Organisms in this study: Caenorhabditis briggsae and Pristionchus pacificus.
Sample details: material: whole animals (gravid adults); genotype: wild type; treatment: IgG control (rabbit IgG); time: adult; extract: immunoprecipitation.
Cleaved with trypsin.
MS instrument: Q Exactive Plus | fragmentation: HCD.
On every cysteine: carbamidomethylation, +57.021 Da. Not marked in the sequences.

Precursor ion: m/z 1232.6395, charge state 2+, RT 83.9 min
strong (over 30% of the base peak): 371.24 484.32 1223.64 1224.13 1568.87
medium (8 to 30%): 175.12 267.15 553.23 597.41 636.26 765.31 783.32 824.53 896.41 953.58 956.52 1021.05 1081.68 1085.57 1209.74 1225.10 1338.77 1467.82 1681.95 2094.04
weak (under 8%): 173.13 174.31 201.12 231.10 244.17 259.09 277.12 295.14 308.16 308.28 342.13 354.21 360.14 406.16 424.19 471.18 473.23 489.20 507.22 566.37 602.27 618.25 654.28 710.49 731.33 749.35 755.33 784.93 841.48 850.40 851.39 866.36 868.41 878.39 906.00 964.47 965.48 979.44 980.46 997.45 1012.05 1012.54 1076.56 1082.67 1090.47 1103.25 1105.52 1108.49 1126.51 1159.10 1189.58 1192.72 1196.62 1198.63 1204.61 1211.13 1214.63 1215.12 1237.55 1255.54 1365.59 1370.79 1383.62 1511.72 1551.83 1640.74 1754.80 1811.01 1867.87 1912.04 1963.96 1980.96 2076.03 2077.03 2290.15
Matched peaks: y1 at 175.12 | y3 at 371.24 | y4 at 484.32 | y5 at 597.41 | y6 at 710.49 | y7 at 824.53 | y8 at 953.58 | y9 at 1081.68 | y10 at 1209.74 | y11 at 1338.77 | y12 at 1467.82 | y13 at 1568.87 | y13++ at 784.93 | y14 at 1681.95 | y14++ at 841.48 | y15 at 1811.01 | y15++ at 906.00 | y16 at 1912.04 | y16++ at 956.52 | y17++ at 1021.05 | y18++ at 1085.57 | y19++ at 1159.10 | b2 at 295.14 | b3 at 424.19 | b4 at 553.23 | b5 at 654.28 | b6 at 783.32 | b7 at 896.41 | b8 at 997.45 | b9 at 1126.51 | b10 at 1255.54 | b11 at 1383.62 | b12 at 1511.72 | b13 at 1640.74 | b14 at 1754.80 | b15 at 1867.87 | b16 at 1980.96 | b17 at 2094.04 | b19 at 2290.15 | y3-NH3 at 354.21 | y10-NH3 at 1192.72 | y13-NH3 at 1551.83 | y17-H2O++ at 1012.05 | y17-NH3++ at 1012.54 | y18-H2O++ at 1076.56 | b5-H2O at 636.26 | b6-H2O at 765.31 | b7-H2O at 878.39 | b8-H2O at 979.44 | b9-H2O at 1108.49 | b10-H2O at 1237.55 | b11-H2O at 1365.59 | b17-H2O at 2076.03 | b17-NH3 at 2077.03 | a2 at 267.15 | a6 at 755.33 | a7 at 868.41 | precursor-H2O++ at 1223.64 | precursor-NH3++ at 1224.13 | internal-ET at 231.10 | internal-EE at 259.09 | internal-FE at 277.12 | internal-EET-H2O at 342.13 | internal-EET at 360.14 | internal-FEE at 406.16
Peptide matches:
* FFEETELTEEQKENLLLPVR [99%]
Theoretical neutral mass: 2463.2533 Da; Mass error: +4.5 ppm; Share of listed intensity explained: 88%; Protein's organism: Pristionchus pacificus; Precursor neutral mass: 2463.264 Da